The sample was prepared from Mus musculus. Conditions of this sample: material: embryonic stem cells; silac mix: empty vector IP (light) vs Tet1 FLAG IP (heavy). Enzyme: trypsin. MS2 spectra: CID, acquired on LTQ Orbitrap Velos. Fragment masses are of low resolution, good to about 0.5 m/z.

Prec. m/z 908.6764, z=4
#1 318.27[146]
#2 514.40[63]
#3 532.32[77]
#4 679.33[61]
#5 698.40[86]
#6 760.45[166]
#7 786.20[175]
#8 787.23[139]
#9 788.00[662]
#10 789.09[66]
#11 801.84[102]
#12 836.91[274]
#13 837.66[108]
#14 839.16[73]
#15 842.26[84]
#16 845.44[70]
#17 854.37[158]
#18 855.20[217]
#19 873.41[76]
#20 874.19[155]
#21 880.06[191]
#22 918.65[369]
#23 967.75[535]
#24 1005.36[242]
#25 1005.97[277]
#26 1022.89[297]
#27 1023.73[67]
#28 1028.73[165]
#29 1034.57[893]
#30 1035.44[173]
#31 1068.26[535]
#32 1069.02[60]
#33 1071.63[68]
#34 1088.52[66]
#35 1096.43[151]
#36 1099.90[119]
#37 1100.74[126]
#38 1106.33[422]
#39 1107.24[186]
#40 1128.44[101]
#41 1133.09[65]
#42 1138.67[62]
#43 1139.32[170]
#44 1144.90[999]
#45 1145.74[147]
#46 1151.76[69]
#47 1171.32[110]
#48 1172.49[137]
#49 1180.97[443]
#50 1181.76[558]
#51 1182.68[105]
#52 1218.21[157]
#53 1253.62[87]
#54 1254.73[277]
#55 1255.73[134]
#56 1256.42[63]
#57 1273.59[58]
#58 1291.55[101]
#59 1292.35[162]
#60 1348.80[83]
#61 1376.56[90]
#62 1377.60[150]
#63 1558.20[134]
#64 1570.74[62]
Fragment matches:
318.27 y2
760.45 y6
1172.49 y10
1273.59 y11
1570.74 y14
786.20 y14^2+
1068.26 y19^2+
1180.97 y21^2+
788.00 y21^3+
1254.73 y22^2+
836.91 y22^3+
880.06 y23^3+
1376.56 y24^2+
1005.36 y26^3+
1034.57 y27^3+
1144.90 y30^3+
532.32 b5
1256.42 y11-NH3
514.40 b5-H2O
1253.62 b11-H2O
1171.32 b21-H2O^2+
1096.43 a10
1106.33 y29^3+ or b10-H2O
Best candidate: SIDDTSNFDEFPESDILK(+8.01)PTVTTSSHPETDYK(+8.01)
Match probability: 99%
Lower-ranked matches: none in contention
Modifications: a heavy SILAC label on K18 and a heavy SILAC label on K32; Theoretical neutral mass: 3630.6708 Da; Share of listed intensity explained: 51%; Backbone bonds with an ion: 13 of 31